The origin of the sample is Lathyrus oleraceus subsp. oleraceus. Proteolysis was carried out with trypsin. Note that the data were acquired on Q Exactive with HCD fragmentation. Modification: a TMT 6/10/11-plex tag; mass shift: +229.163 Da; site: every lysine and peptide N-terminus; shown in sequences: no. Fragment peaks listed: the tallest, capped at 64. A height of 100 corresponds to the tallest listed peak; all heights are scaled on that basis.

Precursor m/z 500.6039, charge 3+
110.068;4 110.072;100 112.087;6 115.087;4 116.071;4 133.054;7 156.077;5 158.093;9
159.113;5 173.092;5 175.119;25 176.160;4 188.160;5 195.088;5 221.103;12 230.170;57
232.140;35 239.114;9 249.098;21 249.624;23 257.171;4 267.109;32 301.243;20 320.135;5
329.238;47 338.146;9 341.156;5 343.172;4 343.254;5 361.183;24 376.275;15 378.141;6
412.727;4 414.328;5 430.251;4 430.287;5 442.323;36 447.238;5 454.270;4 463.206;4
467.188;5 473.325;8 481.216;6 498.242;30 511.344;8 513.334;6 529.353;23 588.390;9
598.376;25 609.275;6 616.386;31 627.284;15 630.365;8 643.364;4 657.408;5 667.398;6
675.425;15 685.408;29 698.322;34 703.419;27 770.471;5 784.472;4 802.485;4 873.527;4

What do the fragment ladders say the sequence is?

Precursor m/z = 500.6039, charge = 3+, neutral mass = 1498.790 Da.

y-ion series, C-terminus onward, starting at 19.018 (water plus a proton):
y1 175.119: +156.101 = R
y2 232.140: +57.021 = G
y3 361.183: +129.043 = E
y4 498.242: +137.059 = H
y5 627.284: +129.042 = E
y6 698.322: +71.038 = A
MH+ - last y ion: 801.48 = an unresolved gap

b-ion ladder, read starting at the N-terminus, from a single proton (1.007):
b1 329.238: +328.231 = V with the terminal +229.16
b2 442.323: +113.085 = L/I
b3 529.353: +87.030 = S
b4 616.386: +87.033 = S
b5 703.419: +87.033 = S
b6 802.485: +99.066 = V
b7 873.527: +71.042 = A

Spectrum assigned to VLSSSVAEHEGR (calc. 1498.794 Da). These steps cannot tell L from I.

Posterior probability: 0.99
Peak identities:
immonium H: 110.072
immonium R-NH3: 112.087
y1-NH3: 158.093
y1: 175.119
intact tag: 230.170
y2: 232.140
internal-EH-CO: 239.114
internal-EH-H2O: 249.098
y4++: 249.624
internal-EH: 267.109
a1: 301.243
internal-AEH-H2O: 320.135
b1: 329.238
internal-AEH: 338.146
y3-H2O: 343.172
y3: 361.183
a2: 414.328
b2: 442.323
internal-AEHE: 467.188
y4-NH3: 481.216
y4: 498.242
b3-H2O: 511.344
b3: 529.353
a4: 588.390
b4-H2O: 598.376
y5-H2O: 609.275
b4: 616.386
y5: 627.284
a5: 675.425
b5-H2O: 685.408
y6: 698.322
b5: 703.419
b6-H2O: 784.472
b6: 802.485
b7: 873.527